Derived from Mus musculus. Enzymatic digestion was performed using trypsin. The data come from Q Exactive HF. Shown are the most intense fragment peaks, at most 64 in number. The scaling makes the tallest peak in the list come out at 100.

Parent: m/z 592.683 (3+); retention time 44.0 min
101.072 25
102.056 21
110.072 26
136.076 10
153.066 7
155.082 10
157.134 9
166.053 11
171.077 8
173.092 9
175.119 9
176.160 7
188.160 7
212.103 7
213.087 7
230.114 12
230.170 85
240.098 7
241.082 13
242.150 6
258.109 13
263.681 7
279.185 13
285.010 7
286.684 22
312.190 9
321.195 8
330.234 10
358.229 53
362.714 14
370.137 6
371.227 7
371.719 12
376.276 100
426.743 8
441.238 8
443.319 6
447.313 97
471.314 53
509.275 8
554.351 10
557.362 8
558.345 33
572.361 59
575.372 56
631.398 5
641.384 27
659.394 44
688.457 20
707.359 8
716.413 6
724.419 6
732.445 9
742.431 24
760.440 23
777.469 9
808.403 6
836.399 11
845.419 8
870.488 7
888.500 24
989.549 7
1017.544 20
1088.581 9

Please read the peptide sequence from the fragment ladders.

The precursor ion at m/z 592.683 carries charge 3+, so its neutral mass is 1775.027 Da.

For the y series, read from the C-terminus and start from water plus a proton (19.018):
y1 376.276: +357.258 = K(+229.16)
y2 447.313: +71.037 = A
y3 575.372: +128.059 = Q
y4 688.457: +113.085 = L/I
From the end of the y ladder to the whole peptide (MH+): 1087.58 = an unassigned stretch

Stepping through the b ions from the N-terminus, beginning from a proton (1.007):
b1 358.229: +357.222 = Q with the terminal +229.16
b2 471.314: +113.085 = L/I
b3 572.361: +101.047 = T
b4 659.394: +87.033 = S
b5 760.440: +101.046 = T
b6 888.500: +128.060 = Q
b7 1017.544: +129.044 = E
b8 1088.581: +71.037 = A

The peptide assignment is [TMT6plex]-QLTSTQEALQAK[TMT6plex], for which the calculated mass is 1775.019 Da. The ladders do not distinguish L from I.

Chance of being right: 99%
Peak annotations:
101.072 imm(Q)
102.056 imm(E)
212.103 internal TQ-H2O
230.114 internal TQ
230.170 whole tag
240.098 internal QE-H2O
242.150 internal LQ
258.109 internal QE
330.234 a1
358.229 b1
376.276 y1
443.319 a2
447.313 y2
471.314 b2
554.351 b3-H2O
557.362 y3-H2O
558.345 y3-NH3
572.361 b3
575.372 y3
631.398 a4
641.384 b4-H2O
659.394 b4
688.457 y4
732.445 a5
742.431 b5-H2O
760.440 b5
870.488 b6-H2O
888.500 b6
989.549 a7
1017.544 b7
1088.581 b8